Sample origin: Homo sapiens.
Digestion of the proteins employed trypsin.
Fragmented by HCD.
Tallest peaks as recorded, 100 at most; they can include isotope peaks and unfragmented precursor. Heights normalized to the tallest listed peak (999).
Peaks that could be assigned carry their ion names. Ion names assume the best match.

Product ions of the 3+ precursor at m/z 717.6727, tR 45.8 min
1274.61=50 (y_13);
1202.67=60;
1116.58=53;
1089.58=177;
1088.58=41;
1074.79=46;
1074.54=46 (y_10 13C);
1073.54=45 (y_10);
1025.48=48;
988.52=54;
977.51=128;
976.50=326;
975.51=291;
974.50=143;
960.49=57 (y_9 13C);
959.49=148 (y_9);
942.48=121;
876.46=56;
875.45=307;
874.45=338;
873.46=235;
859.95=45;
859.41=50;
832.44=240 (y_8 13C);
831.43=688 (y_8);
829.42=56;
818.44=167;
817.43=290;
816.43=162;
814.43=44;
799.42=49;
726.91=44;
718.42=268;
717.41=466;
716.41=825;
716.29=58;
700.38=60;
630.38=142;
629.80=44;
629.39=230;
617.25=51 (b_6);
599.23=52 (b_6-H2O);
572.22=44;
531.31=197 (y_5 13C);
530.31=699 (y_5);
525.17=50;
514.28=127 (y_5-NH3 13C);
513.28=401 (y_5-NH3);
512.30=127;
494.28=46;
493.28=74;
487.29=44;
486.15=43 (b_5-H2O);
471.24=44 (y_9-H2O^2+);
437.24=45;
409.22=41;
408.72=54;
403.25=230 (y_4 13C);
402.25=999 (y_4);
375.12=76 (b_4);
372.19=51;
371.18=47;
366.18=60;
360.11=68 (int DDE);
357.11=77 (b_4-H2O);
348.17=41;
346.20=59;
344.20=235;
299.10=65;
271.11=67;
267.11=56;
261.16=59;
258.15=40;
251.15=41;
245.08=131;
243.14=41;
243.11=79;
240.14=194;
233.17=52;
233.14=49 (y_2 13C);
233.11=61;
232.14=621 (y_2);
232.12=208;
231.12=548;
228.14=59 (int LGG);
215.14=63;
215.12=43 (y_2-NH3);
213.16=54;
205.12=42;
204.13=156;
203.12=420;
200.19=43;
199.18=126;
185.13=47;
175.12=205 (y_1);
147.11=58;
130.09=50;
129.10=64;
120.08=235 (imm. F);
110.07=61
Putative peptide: GSDDELFLGGSNQDSVQGLGR
Assignment confidence: almost certain, 99%
Theoretical neutral mass: 2149.9876 Da
Error: +4.0 ppm
Intensity explained: 37%
Cleavages seen: 10 of 20
From protein: Hypermethylated in cancer 2 protein (HIC2, Q96JB3)
Measured neutral mass: 2149.996 Da